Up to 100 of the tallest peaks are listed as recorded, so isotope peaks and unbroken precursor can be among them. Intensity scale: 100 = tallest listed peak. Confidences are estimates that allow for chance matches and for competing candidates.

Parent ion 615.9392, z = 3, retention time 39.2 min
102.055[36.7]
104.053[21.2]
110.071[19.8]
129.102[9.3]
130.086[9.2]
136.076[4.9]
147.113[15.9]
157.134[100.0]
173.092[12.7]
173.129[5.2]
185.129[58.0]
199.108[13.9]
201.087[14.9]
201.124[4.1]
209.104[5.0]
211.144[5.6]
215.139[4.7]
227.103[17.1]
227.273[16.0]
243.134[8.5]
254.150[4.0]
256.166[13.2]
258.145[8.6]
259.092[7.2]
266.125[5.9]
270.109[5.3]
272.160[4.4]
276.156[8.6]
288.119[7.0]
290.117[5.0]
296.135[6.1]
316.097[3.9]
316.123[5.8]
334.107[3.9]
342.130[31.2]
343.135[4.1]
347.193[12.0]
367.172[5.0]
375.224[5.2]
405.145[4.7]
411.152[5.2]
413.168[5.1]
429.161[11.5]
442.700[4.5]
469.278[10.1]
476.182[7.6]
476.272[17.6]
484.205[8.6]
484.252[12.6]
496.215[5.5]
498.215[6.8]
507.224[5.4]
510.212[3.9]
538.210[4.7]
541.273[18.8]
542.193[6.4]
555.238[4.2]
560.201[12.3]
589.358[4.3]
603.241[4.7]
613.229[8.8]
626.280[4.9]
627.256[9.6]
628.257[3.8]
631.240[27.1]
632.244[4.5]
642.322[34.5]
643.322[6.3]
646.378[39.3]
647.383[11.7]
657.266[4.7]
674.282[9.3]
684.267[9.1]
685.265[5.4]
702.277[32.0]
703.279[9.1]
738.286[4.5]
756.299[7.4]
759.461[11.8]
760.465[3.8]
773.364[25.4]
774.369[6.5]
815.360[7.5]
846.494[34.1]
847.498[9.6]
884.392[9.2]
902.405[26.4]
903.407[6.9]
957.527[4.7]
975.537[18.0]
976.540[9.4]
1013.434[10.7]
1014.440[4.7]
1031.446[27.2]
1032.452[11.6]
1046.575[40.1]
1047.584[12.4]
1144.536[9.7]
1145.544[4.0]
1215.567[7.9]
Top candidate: PEDSMAALEEMTGHAEK
Posterior probability: 0.99
Elemental formula: C75H120N20O30S2
Intensity explained: 69%
Precursor neutral mass: 1844.796 Da
Marked peaks: 102.055 Imm-E, 104.053 Imm-M, 110.071 Imm-H, 129.102 y1-H2O, 130.086 y1-NH3, 147.113 y1, 157.134 internal-AL-CO, 173.092 internal-AE-CO, 185.129 internal-AL, 199.108 a2, 201.087 internal-AE, 209.104 internal-HA, 215.139 internal-LE-CO, 227.103 b2, 243.134 internal-LE, 256.166 internal-AAL, 258.145 y2-H2O, 259.092 internal-EE, 266.125 internal-GHA, 276.156 y2, 290.117 internal-SMA, 296.135 internal-TGH, 316.097 internal-DSM-H2O, 334.107 internal-DSM, 342.130 b3, 343.135 b3+i, 347.193 y3, 367.172 internal-TGHA, 405.145 internal-DSMA, 411.152 b4-H2O, 429.161 b4, 442.700 y8-H2O^2, 484.252 y4, 507.224 y9-H2O^2, 541.273 y5, 542.193 b5-H2O, 560.201 b5, 603.241 a6, 613.229 b6-H2O, 631.240 b6, 632.244 b6+i, 642.322 y6, 643.322 y6+i, 674.282 a7, 684.267 b7-H2O, 685.265 b7-H2O+i, 702.277 b7, 703.279 b7+i, 773.364 y7, 774.369 y7+i, 815.360 b8, 884.392 y8-H2O, 902.405 y8, 903.407 y8+i, 1013.434 y9-H2O, 1014.440 y9-H2O+i, 1031.446 y9, 1032.452 y9+i, 1144.536 y10, 1145.544 y10+i, 1215.567 y11

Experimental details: Digest: trypsin. Fragmentation by HCD.